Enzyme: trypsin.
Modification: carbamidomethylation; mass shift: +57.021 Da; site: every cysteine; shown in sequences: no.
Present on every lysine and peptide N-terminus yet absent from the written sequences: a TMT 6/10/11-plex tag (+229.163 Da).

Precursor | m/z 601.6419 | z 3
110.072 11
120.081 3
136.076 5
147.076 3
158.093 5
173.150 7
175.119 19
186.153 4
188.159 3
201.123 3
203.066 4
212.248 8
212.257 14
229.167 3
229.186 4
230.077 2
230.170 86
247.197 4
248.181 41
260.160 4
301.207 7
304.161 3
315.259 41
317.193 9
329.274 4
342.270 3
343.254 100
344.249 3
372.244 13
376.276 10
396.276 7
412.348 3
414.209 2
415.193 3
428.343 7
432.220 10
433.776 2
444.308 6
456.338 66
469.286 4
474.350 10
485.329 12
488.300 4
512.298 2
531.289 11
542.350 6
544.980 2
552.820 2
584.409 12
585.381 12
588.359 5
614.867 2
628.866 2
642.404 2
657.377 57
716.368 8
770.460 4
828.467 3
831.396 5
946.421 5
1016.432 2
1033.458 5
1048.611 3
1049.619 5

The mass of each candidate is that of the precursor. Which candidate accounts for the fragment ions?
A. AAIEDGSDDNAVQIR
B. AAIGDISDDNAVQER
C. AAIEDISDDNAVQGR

AAIGDISDDNAVQER (B). Number of matched b and y ions: 4 for A, 14 for B and 4 for C.

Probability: 99%
Peaks accounted for:
230.170,tag ion
657.377,b5
175.119,y1
372.244,b2
485.329,b3
531.289,y4
432.220,y3
716.368,y6
301.207,b1
542.350,b4
1033.458,y9
946.421,y8
158.093,y1-NH3
831.396,y7
770.460,b6
415.193,y3-NH3
304.161,y2
344.249,a2
1016.432,y9-NH3
414.209,y3-H2O